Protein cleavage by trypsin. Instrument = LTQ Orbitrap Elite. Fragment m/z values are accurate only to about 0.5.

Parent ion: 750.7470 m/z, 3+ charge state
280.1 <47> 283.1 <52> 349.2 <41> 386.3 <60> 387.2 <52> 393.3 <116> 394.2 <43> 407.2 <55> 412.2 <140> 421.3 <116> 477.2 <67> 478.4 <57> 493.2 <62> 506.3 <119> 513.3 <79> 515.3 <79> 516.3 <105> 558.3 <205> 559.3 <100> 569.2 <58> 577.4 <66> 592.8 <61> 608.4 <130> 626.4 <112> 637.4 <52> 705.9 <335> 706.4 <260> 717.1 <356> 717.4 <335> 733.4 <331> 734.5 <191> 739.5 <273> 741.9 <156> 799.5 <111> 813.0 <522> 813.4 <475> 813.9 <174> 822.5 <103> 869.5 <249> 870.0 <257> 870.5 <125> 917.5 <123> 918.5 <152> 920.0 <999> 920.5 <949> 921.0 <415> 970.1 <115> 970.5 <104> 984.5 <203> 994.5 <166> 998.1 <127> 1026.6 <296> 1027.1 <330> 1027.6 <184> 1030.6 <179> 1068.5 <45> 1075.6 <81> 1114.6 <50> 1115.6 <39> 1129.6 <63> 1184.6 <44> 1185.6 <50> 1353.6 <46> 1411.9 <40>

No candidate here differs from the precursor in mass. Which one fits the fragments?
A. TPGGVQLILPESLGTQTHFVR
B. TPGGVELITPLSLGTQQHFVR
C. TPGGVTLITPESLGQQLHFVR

TPGGVTLITPESLGQQLHFVR, choice C.

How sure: 99%
Ions assigned: y3 421.3, y4 558.3, y6 799.5, y8 984.5, y10 1184.6, y10++ 592.8, y12++ 705.9, y14++ 813.0, y15++ 870.0, y16++ 920.0, y18++ 998.1, y19++ 1027.1, y20+++ 717.1, b5 412.2, b6 513.3, b7 626.4, b8 739.5, b12++ 577.4, b7-H2O 608.4, b9-H2O 822.5, y4 iso1 559.3